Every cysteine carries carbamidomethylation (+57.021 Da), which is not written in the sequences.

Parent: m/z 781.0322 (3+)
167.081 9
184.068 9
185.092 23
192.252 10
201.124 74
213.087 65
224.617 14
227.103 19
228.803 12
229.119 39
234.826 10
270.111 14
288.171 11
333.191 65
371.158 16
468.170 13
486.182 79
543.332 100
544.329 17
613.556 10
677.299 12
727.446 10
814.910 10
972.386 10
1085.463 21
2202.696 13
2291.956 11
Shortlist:
* VEPDGTDPEFNEHM(+15.99)ALPLWK, probability 60%
* another sequence or form, probability 40%
Measured neutral mass: 2340.075 Da
Identified fragments: internal PD-CO (185.092) | a2 (201.124) | internal PD (213.087) | internal EP (227.103) | b2 (229.119) | internal PDG (270.111) | y2 (333.191) | internal PDGT (371.158) | internal PDGTD (486.182) | y4 (543.332) | y6 (727.446)

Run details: Taxon: Sordaria macrospora. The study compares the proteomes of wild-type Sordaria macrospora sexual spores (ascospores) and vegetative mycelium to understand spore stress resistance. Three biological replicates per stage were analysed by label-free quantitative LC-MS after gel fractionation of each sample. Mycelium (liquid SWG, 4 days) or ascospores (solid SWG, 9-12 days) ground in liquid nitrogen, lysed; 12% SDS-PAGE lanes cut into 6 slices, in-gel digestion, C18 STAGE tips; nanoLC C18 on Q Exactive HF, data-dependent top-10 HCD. Sample conditions: genotype: wild type; medium: SWG medium. The proteins had been digested by trypsin. Peptides were fragmented with HCD and the spectra were recorded on Q Exactive HF.